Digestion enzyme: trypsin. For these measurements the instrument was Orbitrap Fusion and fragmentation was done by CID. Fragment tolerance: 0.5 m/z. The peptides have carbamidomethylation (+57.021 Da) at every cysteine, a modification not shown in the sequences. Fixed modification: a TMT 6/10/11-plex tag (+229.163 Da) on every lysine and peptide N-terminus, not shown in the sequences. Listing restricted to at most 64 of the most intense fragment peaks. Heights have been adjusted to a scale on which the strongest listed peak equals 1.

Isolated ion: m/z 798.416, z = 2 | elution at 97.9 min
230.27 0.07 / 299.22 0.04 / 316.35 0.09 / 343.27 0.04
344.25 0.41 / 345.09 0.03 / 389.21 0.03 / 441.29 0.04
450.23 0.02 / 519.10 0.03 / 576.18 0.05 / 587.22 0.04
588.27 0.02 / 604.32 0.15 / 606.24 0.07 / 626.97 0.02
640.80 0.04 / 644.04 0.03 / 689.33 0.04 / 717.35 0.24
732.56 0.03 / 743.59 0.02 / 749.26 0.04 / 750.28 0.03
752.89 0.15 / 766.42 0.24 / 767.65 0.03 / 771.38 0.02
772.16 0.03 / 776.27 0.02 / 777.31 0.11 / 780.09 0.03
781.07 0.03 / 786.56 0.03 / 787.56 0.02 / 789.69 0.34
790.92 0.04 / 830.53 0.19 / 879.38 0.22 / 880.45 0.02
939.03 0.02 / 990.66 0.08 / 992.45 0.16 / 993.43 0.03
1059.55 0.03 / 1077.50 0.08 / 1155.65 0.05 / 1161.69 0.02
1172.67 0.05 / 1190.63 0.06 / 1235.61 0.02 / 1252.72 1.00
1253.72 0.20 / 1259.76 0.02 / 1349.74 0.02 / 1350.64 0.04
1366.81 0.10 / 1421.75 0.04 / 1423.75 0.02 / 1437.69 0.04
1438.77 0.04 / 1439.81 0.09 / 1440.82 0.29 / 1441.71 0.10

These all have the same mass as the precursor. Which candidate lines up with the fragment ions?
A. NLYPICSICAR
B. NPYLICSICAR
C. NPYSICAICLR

Choice B (NPYLICSICAR). Totals of matched b and y ions: 14 for A, 18 for B and 9 for C.

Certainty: 0.99
Fragment ions: 316.35 a1, 344.25 b1, 389.21 y3-NH3, 441.29 b2, 519.10 y4, 587.22 b3-NH3, 604.32 b3, 606.24 y5, 626.97 y10++, 689.33 a4, 717.35 b4, 749.26 y6-NH3, 766.42 y6, 789.69 p-H2O++, 830.53 b5, 879.38 y7, 880.45 y7 M+1, 990.66 b6, 992.45 y8, 993.43 y8 M+1, 1059.55 b7-H2O, 1077.50 b7, 1155.65 y9, 1172.67 b8-H2O, 1190.63 b8, 1235.61 y10-NH3, 1252.72 y10, 1253.72 y10 M+1, 1350.64 b9, 1421.75 b10